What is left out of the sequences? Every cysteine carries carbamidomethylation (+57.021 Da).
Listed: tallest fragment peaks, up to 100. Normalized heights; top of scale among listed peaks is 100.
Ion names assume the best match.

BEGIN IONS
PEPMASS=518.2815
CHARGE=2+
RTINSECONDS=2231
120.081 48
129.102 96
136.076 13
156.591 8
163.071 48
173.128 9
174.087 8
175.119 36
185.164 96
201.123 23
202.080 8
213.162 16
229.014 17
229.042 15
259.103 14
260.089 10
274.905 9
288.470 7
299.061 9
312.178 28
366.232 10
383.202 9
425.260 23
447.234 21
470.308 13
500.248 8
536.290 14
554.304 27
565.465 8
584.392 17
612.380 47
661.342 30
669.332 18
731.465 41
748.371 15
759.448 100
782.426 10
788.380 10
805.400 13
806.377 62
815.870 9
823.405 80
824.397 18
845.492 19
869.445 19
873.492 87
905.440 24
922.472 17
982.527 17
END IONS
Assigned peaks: y2+ 163.071, y8+ 823.405, y9+ 922.472, b2+ 213.162, b4+ 470.308, b6+ 612.380, b7+ 759.448, b8+ 873.492, y3-H2O+ 259.103, y3-NH3+ 260.089, y8-H2O+ 805.400, y8-NH3+ 806.377, y9-NH3+ 905.440, a2+ 185.164, a8+ 845.492, VT-CO internal 173.128, NS-CO internal 174.087, VT internal 201.123, NS internal 202.080, imm F 120.081
Plausible peptides:
1. LVTRAAFNSG: 99%
Modified residues: none | Formula: C45H74N14O14 | Theoretical neutral mass: 1034.5509 Da | Precursor error: -2.4 ppm | Share of listed intensity explained: 57% | Backbone bonds with an ion: 6 of 9 | From protein: Glyceraldehyde-3-phosphate dehydrogenase (GAPDH, P04406) | Protein positions: 17-26 | Termini: one end was not made by the enzyme

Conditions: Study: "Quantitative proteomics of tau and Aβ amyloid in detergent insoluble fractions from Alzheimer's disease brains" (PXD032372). The sample was prepared from Homo sapiens. Conditions of this sample: material: frontal cortex; clinical group: Alzheimer's disease. Proteolytic enzyme: Lys-N. Measured on Orbitrap Eclipse (HCD).